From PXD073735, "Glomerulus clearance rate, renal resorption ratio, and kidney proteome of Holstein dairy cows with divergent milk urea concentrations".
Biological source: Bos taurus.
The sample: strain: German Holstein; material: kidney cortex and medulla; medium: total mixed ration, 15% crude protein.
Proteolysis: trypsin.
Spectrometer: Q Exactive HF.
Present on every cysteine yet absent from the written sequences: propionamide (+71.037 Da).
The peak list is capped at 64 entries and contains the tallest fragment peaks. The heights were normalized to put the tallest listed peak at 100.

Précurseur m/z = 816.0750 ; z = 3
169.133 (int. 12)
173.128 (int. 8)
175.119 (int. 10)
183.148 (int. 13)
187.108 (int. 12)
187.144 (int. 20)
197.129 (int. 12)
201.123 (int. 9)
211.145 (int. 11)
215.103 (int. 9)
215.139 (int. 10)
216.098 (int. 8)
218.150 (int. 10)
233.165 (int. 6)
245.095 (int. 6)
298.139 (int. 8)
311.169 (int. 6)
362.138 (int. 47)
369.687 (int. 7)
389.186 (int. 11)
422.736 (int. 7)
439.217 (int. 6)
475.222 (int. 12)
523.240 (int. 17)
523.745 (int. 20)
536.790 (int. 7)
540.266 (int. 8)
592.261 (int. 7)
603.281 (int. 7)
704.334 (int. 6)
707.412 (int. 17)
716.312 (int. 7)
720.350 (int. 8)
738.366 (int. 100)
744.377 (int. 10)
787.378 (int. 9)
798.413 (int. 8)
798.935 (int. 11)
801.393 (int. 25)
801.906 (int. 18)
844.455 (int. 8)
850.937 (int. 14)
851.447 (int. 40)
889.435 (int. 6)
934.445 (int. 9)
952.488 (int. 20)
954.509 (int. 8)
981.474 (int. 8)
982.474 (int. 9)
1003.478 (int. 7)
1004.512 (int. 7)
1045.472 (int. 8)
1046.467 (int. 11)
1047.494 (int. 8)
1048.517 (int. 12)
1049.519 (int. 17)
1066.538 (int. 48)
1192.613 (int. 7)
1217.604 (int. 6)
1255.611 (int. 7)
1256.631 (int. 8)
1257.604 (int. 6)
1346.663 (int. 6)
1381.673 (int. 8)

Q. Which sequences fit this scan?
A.
  DVM[Oxidation]LQTTFLDSINTLPTTYEK (99%)

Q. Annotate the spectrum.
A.
- 173.128: SI-CO internal
- 183.148: LP-CO internal
- 187.108: a(2)
- 187.144: TL-CO internal
- 197.129: TL-H2O internal
- 201.123: SI internal
- 211.145: LP internal
- 215.103: b(2)
- 215.139: TL internal
- 216.098: NT internal
- 298.139: b(3)-CH4SO
- 362.138: b(3)
- 369.687: y(6)++
- 389.186: M[Oxidation]LQ internal
- 439.217: y(3)
- 475.222: b(4)
- 523.240: y(4)-NH3
- 540.266: y(4)
- 592.261: PTTYE internal
- 603.281: b(5)
- 704.334: b(6)
- 720.350: y(6)-H2O
- 738.366: y(6)
- 851.447: y(7)
- 952.488: y(8)
- 1049.519: y(9)-NH3
- 1066.538: y(9)
- 1381.673: y(12)

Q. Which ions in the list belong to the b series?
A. b2, b3, b4, b5 and b6.

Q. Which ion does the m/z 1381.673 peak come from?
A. The annotation at m/z 1381.673 is y(12), which stands for the last 12 residues (DSINTLPTTYEK), charge 1+.

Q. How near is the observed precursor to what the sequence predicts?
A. Theory gives m/z 816.0734; the error is then +1.9 ppm.

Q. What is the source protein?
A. Complement component C9 (C9, Q3MHN2), residues 317 to 337.